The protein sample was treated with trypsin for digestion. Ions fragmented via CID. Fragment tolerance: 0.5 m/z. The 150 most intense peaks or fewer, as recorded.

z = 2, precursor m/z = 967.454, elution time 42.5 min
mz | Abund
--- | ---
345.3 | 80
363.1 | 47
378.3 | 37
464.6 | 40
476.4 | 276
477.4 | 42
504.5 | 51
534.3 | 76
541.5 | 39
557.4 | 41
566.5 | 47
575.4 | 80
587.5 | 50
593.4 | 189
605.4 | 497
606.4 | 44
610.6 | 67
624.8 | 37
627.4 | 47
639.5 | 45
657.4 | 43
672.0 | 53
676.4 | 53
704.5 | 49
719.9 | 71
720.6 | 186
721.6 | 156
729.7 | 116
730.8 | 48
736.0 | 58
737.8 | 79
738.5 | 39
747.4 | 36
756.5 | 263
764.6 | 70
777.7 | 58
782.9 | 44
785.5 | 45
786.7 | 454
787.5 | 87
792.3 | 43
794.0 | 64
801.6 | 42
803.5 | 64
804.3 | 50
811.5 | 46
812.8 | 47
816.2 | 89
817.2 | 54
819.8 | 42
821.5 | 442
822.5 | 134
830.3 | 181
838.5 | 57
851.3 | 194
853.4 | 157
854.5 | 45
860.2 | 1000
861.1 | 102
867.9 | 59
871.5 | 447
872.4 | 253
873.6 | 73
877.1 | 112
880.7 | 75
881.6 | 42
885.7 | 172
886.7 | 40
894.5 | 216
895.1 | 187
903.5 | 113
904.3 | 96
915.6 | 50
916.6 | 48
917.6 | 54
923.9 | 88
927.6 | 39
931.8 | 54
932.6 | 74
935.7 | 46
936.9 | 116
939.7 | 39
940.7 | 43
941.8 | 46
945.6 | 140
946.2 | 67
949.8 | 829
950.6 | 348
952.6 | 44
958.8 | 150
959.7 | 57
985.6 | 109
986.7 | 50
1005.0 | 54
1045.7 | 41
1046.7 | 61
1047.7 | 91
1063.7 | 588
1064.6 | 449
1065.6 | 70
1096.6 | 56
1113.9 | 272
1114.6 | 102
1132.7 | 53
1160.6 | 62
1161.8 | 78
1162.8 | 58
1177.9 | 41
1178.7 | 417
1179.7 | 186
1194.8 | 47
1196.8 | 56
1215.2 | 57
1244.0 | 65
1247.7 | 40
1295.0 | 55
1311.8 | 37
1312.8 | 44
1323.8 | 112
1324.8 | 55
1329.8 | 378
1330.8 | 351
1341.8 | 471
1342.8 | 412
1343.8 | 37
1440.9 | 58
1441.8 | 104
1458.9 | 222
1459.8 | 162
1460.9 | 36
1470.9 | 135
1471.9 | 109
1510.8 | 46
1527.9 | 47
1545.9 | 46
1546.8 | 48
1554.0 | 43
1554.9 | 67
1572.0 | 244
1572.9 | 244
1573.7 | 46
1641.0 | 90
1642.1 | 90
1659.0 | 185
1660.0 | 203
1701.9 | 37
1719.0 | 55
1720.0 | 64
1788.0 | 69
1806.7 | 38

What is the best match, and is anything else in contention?
SKFTEYDNKTDESIEK
Confidence: 99%

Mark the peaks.
476.4 (y(4)), 605.4 (y(5)), 720.6 (y(6)), 821.5 (y(7)), 949.8 (y(8)), 1063.7 (y(9)), 1178.7 (y(10)), 1341.8 (y(11)), 1470.9 (y(12)), 1572.0 (y(13)), 786.7 (y(13)^2), 1719.0 (y(14)), 860.2 (y(14)^2), 464.6 (b(4)), 593.4 (b(5)), 756.5 (b(6)), 871.5 (b(7)), 985.6 (b(8)), 1113.9 (b(9)), 1329.8 (b(11)), 1458.9 (b(12)), 1545.9 (b(13)), 1659.0 (b(14)), 830.3 (b(14)^2), 1788.0 (b(15)), 587.5 (y(5)-H2O), 932.6 (y(8)-NH3), 1045.7 (y(9)-H2O), 1046.7 (y(9)-NH3), 1161.8 (y(10)-NH3), 1323.8 (y(11)-H2O), 1554.9 (y(13)-NH3), 1701.9 (y(14)-NH3), 851.3 (y(14)-H2O^2), 345.3 (b(3)-H2O), 575.4 (b(5)-H2O), 738.5 (b(6)-H2O), 853.4 (b(7)-H2O), 1096.6 (b(9)-NH3), 1196.8 (b(10)-H2O), 1311.8 (b(11)-H2O), 1440.9 (b(12)-H2O), 1441.8 (b(12)-NH3), 1527.9 (b(13)-H2O), 1641.0 (b(14)-H2O), 958.8 (precursor-H2O^2), 477.4 (y(4) isotope), 606.4 (y(5) isotope), 822.5 (y(7) isotope), 872.4 (b(7) isotope), 950.6 (y(8) isotope), 986.7 (b(8) isotope), 1064.6 (y(9) isotope), 1162.8 (y(10)-NH3 isotope), 1179.7 (y(10) isotope), 1330.8 (b(11) isotope), 1342.8 (y(11) isotope), 1459.8 (b(12) isotope), 1471.9 (y(12) isotope), 1546.8 (b(13) isotope), 1572.9 (y(13) isotope), 1642.1 (b(14)-H2O isotope), 1660.0 (b(14) isotope), 1720.0 (y(14) isotope)

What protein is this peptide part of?
Uncharacterized protein (NWMN_1645, A0A0H3K8U0), residues 91 to 106.